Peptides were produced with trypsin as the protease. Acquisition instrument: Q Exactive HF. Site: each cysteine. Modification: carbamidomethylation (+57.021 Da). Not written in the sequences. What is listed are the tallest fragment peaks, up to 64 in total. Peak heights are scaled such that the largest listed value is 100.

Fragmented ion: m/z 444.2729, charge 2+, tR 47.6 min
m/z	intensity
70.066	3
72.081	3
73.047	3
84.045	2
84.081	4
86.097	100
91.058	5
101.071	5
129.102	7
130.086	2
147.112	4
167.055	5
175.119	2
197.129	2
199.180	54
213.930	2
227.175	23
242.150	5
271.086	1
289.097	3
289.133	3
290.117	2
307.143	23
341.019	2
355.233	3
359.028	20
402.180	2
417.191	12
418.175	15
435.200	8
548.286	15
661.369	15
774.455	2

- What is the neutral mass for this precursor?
  Neutral mass: 886.531 Da; formula: (m/z − 1.00728) × 2.

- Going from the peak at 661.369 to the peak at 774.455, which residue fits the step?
  gap=113.086; residue=leucine or isoleucine (L/I); residue mass=113.084

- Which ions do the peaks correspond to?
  {"147.112": "y1", "307.143": "y2", "435.200": "y3", "548.286": "y4", "661.369": "y5", "774.455": "y6", "227.175": "b2", "129.102": "y1-H2O", "130.086": "y1-NH3", "289.133": "y2-H2O", "290.117": "y2-NH3", "417.191": "y3-H2O", "418.175": "y3-NH3", "199.180": "a2", "242.150": "IQ internal", "289.097": "QC internal", "355.233": "IIQ internal", "402.180": "IQC internal", "84.045": "immonium Q-NH3", "84.081": "immonium K-NH3", "86.097": "immonium L/I", "101.071": "immonium Q"}

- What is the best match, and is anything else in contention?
  LLIIQCK
Chance of being right: 0.98
Other candidates: none close